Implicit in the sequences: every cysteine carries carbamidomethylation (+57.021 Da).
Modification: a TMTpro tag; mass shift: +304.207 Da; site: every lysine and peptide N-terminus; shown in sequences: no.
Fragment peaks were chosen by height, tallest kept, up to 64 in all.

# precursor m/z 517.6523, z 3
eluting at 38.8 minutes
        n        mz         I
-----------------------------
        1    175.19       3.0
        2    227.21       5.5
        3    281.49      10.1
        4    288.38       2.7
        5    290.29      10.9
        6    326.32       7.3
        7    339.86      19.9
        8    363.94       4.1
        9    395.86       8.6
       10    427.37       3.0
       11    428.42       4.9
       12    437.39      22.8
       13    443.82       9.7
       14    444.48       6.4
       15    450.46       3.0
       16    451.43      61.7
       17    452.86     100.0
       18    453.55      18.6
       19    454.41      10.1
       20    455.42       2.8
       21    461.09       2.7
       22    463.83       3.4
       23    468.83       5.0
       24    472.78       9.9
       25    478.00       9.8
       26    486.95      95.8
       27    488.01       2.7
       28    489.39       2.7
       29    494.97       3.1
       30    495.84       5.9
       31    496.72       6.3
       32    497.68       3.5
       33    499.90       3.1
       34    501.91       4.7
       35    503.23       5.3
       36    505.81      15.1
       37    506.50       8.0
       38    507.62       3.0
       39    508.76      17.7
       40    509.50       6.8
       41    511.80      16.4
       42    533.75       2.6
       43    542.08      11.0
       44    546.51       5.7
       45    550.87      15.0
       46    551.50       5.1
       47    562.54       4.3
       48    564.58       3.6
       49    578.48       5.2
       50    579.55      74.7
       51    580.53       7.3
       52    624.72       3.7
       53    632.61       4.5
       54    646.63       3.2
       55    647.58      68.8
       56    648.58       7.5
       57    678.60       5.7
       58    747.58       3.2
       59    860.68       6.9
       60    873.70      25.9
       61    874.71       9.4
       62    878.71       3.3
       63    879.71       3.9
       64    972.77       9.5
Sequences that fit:
#1 AGLTPEVQK: very high
Mods: only the fixed ones
Elemental formula: C57[13C]14H121N13[15N]4O20
Calculated mass: 1549.9325 Da
Precursor error: +1.7 ppm
Matched intensity: 70%
Bonds covered: 5 of 8
Species: Homo sapiens
Measured neutral mass: 1549.935 Da
Order not shown by the fragments: A1-L3, P5-E6
Matched peaks: {"y1": 451.43, "y2": 579.55, "y2²⁺": 290.29, "y3": 678.60, "y3²⁺": 339.86, "y5²⁺": 452.86, "b3": 546.51, "b4": 647.58, "b6": 873.70, "b6²⁺": 437.39, "b7": 972.77, "b7²⁺": 486.95, "b8²⁺": 550.87, "y2-NH3": 562.54, "b7-H2O²⁺": 478.00, "b8-H2O²⁺": 542.08, "prec-H2O³⁺": 511.80, "y2 iso1": 580.53, "b4 iso1": 648.58, "b6 iso1": 874.71}

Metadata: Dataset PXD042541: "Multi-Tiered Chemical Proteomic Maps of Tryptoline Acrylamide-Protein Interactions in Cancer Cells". This one is from Homo sapiens. Sample conditions: strain: Ramos; material: cells. Cleaved with trypsin. Tandem mass spectra were obtained by CID. Low-resolution MS/MS; allow 0.5 m/z on fragment masses.